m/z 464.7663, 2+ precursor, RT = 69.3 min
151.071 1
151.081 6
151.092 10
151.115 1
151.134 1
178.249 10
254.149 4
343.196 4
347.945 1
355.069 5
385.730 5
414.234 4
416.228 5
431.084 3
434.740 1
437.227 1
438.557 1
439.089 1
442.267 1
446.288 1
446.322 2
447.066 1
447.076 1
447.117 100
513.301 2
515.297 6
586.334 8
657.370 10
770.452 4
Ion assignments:
416.228	y3
515.297	y4
586.334	y5
657.370	y6
770.452	y7
385.730	y7 2+
343.196	b4
414.234	b5
513.301	b6
254.149	b3-H2O
First choice: ASLAAVHLF, probability 0.99
Modified residues: none; Chemical formula: C44H69N11O11; Backbone bonds with an ion: 5 of 8; Protein's organism: Homo sapiens; Precursor neutral mass: 927.518 Da; Residues the ladder does not order: A1-S2, H7-F9

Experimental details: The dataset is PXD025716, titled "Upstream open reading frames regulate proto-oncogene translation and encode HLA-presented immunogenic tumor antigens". Organism: Homo sapiens. Conditions of this sample: material: CD34-enriched hematopoietic progenitor cells from mobilized blood; clinical group: benign (no hematological malignancy); extract: HLA class I peptides (W6/32 immunoaffinity); method: nano-LC-MS/MS, Orbitrap Fusion Lumos, CID, positive. Note that the peptides were measured with no protease digestion. For these spectra the fragmentation method was CID.